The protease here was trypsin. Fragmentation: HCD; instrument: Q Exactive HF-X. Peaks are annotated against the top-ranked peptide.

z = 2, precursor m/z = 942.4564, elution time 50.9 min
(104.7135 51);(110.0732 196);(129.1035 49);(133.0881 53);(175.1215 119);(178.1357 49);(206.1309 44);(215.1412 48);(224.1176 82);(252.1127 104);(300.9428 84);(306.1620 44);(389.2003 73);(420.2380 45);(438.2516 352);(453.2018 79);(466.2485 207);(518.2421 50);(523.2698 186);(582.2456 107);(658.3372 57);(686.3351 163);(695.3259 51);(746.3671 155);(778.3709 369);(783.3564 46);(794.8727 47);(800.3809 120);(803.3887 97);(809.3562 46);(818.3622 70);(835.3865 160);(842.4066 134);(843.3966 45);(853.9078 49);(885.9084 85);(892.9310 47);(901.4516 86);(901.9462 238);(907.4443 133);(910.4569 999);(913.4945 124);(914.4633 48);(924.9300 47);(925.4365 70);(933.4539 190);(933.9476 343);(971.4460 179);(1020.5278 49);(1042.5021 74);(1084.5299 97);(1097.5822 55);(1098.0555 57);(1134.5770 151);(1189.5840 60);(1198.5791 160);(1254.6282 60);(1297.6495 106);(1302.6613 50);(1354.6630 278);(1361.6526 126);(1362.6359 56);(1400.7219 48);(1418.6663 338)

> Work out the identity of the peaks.
- 110.0732: H immonium
- 175.1215: y1
- 215.1412: b2
- 224.1176: internal-NH-28
- 252.1127: internal-NH
- 306.1620: y2
- 389.2003: y3-64
- 438.2516: a4
- 453.2018: y3
- 466.2485: b4
- 523.2698: b5
- 582.2456: y4
- 658.3372: a6
- 686.3351: b6
- 695.3259: y5
- 746.3671: y12-64^2
- 778.3709: y12^2
- 783.3564: b7-17
- 800.3809: b7
- 803.3887: y13-64^2
- 835.3865: y13^2
- 842.4066: y6
- 853.9078: y14-64^2
- 885.9084: y14^2
- 907.4443: y7-64
- 910.4569: parent-64^2
- 933.4539: parent-18^2
- 933.9476: parent-17^2
- 971.4460: y7
- 1020.5278: y8-64
- 1042.5021: b9
- 1084.5299: y8
- 1134.5770: y9-64
- 1189.5840: b10
- 1198.5791: y9
- 1297.6495: y10-64
- 1302.6613: b11
- 1354.6630: y11-64
- 1361.6526: y10
- 1418.6663: y11

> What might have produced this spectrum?
LTNHGYNIEFIEM[Oxidation]MR 85%; LTNHGYNIEFIEMM[Oxidation]R 15%
Positional isomers that this scan does not fully resolve.

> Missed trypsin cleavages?
None.

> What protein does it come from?
DNA-directed RNA polymerase subunit epsilon (rnpZA, A0A1D2KQ32, Brochothrix thermosphacta), residues 37 to 51.

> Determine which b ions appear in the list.
b2, b4, b5, b6, b7, b9, b10 and b11.